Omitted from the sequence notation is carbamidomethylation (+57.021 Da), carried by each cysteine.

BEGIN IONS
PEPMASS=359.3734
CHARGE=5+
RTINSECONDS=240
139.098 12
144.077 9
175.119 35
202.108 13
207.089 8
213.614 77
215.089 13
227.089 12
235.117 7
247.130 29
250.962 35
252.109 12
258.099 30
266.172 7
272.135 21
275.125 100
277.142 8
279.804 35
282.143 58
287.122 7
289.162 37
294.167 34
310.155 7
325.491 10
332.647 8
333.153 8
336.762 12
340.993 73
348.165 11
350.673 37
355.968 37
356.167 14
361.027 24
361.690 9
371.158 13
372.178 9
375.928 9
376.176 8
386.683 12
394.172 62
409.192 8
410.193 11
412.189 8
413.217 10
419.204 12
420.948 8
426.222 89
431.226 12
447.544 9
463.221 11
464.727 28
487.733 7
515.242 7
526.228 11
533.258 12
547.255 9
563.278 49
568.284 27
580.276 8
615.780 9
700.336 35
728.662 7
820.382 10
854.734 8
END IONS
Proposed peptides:
* RHHHHNHHHHHNR (confidence 99%)
PTMs: none
Matched intensity: 61%
Observed mass: 1791.831 Da
Labelled peaks:
175.119  y1
213.614  y3++
247.130  int HH-CO
252.109  int HN
266.172  a2
272.135  y2-NH3
275.125  int HH
277.142  b2-NH3
279.804  y6+++
282.143  y4++
289.162  y2
294.167  b2
325.491  y7+++
350.673  y5++
355.968  parent-NH3^5
356.167  parent-NH3^5 13C
409.192  y9+++
410.193  b6++
413.217  b3-H2O
419.204  y6++
426.222  y3
431.226  b3
487.733  y7++
526.228  int HHHN
547.255  b8++
563.278  y4
568.284  b4
615.780  b9++
700.336  y5

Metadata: Source organism: Homo sapiens. Proteolysis: trypsin. Acquired with HCD fragmentation.